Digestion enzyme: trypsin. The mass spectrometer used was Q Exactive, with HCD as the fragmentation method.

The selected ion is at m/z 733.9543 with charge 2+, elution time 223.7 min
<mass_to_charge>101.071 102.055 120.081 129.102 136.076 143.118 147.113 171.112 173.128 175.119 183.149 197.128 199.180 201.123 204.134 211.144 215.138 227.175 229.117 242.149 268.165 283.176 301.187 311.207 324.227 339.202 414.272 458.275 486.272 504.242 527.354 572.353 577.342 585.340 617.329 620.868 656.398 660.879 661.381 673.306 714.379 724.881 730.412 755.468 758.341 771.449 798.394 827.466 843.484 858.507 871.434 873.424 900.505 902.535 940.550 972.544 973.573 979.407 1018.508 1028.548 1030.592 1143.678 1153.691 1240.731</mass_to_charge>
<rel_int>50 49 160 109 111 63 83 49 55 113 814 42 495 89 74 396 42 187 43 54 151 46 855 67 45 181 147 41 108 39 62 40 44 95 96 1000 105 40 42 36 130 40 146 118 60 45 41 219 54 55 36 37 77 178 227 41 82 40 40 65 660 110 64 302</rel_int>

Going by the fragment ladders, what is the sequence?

The precursor at m/z 733.9543 with charge 2+ has a neutral mass of 1465.894 Da.

From a start of water plus a proton (19.018), the y ions read from the C-terminal end:
y1 147.113: +128.095 = K
y2 204.134: +57.021 = G
y3 301.187: +97.053 = P
y4 414.272: +113.085 = L/I
y5 527.354: +113.082 = L/I
y6 656.398: +129.044 = E
y7 755.468: +99.070 = V
y8 902.535: +147.067 = F
y9 973.573: +71.038 = A
y10 1030.592: +57.019 = G
y11 1143.678: +113.086 = L/I
y12 1240.731: +97.053 = P
From the final y ion to the whole peptide (MH+): 226.17 = tentatively L/I + L/I

The b ladder begins at 1.007 (a proton) and is read from the N-terminus:
b2 227.175: +226.168 = tentatively L/I + L/I
b3 324.227: +97.052 = P
b(n) 940.550: +616.323 = an unassigned stretch

That gives [226.168]PLGAFVELLPGK; these steps do not settle the rest. Mass does not tell L from I, so L stands for either.

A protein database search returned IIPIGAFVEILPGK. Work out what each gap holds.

226.168 = II (calculated 226.168)
Calculated mass 1465.891 Da; observed 1465.894 Da.

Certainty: 99%
Labelled peaks: 147.113 [y1+] | 204.134 [y2+] | 301.187 [y3+] | 414.272 [y4+] | 527.354 [y5+] | 656.398 [y6+] | 755.468 [y7+] | 902.535 [y8+] | 973.573 [y9+] | 1030.592 [y10+] | 1143.678 [y11+] | 1240.731 [y12+] | 620.868 [y12++] | 227.175 [b2+] | 324.227 [b3+] | 940.550 [b9+] | 129.102 [y1-H2O+] | 283.176 [y3-H2O+] | 199.180 [a2+] | 143.118 [int IG-CO] | 171.112 [int IG] | 183.149 [int IP-CO] | 201.123 [int VE-CO] | 211.144 [int IP] | 229.117 [int VE] | 242.149 [int IGA] | 268.165 [int PIG] | 339.202 [int PIGA] | 486.272 [int PIGAF] | 585.340 [int PIGAFV] | 102.055 [imm. E] | 120.081 [imm. F]